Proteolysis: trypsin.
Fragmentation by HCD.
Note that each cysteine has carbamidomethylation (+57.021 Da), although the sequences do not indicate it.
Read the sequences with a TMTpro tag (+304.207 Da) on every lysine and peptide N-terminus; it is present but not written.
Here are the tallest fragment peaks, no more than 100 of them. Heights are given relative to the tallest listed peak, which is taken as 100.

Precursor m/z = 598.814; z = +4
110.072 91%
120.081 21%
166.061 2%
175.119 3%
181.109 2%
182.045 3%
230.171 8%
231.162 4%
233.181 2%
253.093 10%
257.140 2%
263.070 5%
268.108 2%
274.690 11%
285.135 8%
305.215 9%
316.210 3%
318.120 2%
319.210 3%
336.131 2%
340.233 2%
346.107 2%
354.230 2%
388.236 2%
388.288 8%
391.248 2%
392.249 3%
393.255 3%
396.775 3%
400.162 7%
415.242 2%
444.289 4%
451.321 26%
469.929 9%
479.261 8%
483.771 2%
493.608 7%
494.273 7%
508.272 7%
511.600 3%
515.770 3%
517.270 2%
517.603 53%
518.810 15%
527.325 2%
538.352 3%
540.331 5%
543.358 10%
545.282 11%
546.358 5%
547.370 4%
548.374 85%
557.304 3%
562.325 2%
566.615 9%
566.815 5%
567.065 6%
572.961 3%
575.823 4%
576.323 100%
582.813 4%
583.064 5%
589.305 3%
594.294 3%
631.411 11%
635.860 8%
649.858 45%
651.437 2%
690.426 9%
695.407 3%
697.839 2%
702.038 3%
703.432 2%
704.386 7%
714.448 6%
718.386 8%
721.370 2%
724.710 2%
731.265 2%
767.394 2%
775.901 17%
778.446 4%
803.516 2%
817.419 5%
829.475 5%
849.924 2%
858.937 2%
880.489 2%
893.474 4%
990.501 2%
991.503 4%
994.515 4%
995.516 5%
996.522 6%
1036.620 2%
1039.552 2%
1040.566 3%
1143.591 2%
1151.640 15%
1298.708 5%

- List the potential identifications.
  RVFITDDFHDM[Oxidation]M[Oxidation]PK (99%)

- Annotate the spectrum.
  {"110.072": "Imm-H", "120.081": "Imm-F", "231.162": "b1^2", "253.093": "int HD", "257.140": "int FH-28", "263.070": "int DM[Oxidation]", "274.690": "y2^2", "285.135": "int FH", "305.215": "tag ion", "354.230": "b3^2", "400.162": "int DFH", "451.321": "y1", "479.261": "b9^3", "517.603": "b10^3", "518.810": "b6^2", "543.358": "b2-17", "548.374": "y2", "566.615": "b11^3", "576.323": "b7^2", "582.813": "parent-64^4", "583.064": "parent-64^4 iso1", "631.411": "y3-64", "649.858": "b8^2", "690.426": "b3-17", "695.407": "y3", "718.386": "b9^2", "767.394": "b10-17^2", "775.901": "b10^2", "778.446": "y4-64", "803.516": "b4-17", "893.474": "y5-64", "1036.620": "b6", "1151.640": "b7", "1298.708": "b8"}